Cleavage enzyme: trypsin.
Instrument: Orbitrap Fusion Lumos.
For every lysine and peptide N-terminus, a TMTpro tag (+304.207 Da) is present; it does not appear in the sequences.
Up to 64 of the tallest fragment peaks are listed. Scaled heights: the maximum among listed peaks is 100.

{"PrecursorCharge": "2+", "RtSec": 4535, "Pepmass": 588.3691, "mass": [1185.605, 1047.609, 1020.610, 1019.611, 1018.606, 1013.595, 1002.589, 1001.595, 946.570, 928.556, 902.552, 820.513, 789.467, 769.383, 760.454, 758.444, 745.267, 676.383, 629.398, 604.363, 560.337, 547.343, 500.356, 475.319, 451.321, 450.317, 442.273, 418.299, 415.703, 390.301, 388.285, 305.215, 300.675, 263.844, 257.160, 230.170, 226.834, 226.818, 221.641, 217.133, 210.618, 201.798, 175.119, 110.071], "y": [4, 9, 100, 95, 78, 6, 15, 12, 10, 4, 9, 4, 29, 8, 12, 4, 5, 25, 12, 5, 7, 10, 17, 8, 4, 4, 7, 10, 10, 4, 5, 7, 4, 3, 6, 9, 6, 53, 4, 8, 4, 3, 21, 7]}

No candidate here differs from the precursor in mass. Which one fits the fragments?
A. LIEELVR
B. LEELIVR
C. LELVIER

LEELIVR, choice B. Counting the matched b and y ions gives 5 for A, 9 for B and 5 for C.

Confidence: very high, 99%
Annotation:
mz,ion
175.119,y1
257.160,y2-NH3
305.215,intact tag
390.301,a1
418.299,b1
500.356,y4
547.343,b2
629.398,y5
676.383,b3
758.444,y6
789.467,b4
902.552,b5